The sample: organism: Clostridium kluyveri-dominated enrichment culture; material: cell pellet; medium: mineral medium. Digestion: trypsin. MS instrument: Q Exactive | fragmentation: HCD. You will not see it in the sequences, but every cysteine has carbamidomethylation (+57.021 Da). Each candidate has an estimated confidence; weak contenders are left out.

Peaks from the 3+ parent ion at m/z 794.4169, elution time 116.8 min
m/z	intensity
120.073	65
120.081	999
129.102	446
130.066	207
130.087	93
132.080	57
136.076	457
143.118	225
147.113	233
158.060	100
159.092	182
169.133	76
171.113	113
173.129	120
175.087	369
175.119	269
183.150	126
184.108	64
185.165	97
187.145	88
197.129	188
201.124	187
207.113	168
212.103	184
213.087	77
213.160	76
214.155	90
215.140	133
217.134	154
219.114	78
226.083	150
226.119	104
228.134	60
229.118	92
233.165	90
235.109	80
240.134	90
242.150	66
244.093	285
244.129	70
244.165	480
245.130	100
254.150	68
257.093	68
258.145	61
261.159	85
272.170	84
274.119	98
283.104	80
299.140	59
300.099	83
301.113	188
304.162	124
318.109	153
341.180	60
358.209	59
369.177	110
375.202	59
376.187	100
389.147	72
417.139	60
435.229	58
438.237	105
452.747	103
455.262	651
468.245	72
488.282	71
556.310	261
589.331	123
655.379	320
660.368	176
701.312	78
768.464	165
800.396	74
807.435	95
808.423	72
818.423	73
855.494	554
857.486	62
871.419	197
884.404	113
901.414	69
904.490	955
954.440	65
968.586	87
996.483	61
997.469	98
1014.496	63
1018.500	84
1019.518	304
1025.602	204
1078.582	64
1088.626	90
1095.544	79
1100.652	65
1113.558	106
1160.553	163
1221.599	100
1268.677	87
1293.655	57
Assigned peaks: y(1) at 147.11; y(2) at 244.17; y(3) at 358.21; y(4) at 455.26; y(4)++ at 228.13; y(5) at 556.31; y(6) at 655.38; y(7) at 768.46; y(8) at 855.49; y(9) at 968.59; y(10) at 1025.60; y(12) at 1268.68; b(2) at 242.15; b(7) at 901.41; b(8) at 1014.50; b(9) at 1113.56; y(1)-H2O at 129.10; y(1)-NH3 at 130.09; y(3)-NH3 at 341.18; y(4)-NH3 at 438.24; b(4)-NH3 at 468.25; b(8)-H2O at 996.48; b(8)-NH3 at 997.47; b(9)-H2O at 1095.54; a(2) at 214.16; GIS-H2O internal at 240.13; GIS internal at 258.15; NEG-H2O internal at 283.10; NEG internal at 301.11; DWD internal at 417.14; immonium W at 159.09
Suggested sequence: QIKDWDDLVNEGISIVTPNPK
Probability correct: 0.99
Mods: none
Elemental formula: C106H169N27O35
Error: +0.6 ppm
Intensity explained: 34%
Bonds covered: 14 of 20
Observed mass: 2380.229 Da
Stretches of unproven order: Q1-I2, K3-D7, N10-E11